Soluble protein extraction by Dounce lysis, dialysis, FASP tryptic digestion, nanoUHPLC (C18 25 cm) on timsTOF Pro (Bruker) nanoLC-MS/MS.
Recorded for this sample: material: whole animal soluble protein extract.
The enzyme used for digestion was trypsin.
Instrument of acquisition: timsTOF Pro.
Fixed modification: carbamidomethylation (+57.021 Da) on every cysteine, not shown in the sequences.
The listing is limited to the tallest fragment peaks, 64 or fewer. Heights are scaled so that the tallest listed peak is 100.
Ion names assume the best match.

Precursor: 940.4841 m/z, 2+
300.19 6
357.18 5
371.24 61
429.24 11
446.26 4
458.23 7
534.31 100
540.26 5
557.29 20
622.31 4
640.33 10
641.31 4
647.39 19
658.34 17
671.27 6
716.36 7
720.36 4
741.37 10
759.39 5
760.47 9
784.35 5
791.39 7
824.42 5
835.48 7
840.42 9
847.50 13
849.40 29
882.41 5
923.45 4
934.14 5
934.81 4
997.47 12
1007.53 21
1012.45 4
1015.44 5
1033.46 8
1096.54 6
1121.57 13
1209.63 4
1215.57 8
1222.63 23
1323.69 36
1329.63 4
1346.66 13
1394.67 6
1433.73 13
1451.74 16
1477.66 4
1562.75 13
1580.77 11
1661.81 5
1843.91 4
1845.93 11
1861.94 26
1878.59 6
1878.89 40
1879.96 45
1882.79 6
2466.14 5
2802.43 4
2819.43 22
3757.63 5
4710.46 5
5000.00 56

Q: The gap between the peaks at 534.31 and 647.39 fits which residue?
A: Gap 113.08: leucine or isoleucine (L/I), residue mass 113.08.

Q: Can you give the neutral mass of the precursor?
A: Neutral mass: 1878.954 Da; formula: (m/z − 1.00728) × 2.

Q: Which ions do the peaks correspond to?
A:
y4	534.31
y3	371.24
precursor	1879.96
y10	1222.63
y8	1007.53
b5	557.29
y5	647.39
b6	658.34
y12	1451.74
y13-18	1562.75
y7	847.50
y12-18	1433.73
y9	1121.57
b12	1346.66
b4	429.24
y13	1580.77
b6-18	640.33
b7-18	741.37
y14^2	840.42
y6	760.47
b9	1033.46
b11-18	1215.57
int VEQT	458.23
b3	300.19
b7	759.39
b5-17	540.26
int VEQ	357.18
b12-17	1329.63
b6-17	641.31

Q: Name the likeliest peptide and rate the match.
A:
1. SLVEQTTNCSLIYPVR	99%

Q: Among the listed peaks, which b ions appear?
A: b3, b4, b5, b6, b7, b9 and b12.

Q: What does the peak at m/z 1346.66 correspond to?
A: mz=1346.66; ion=b12; description=the first 12 residues (SLVEQTTNCSLI), charge 1+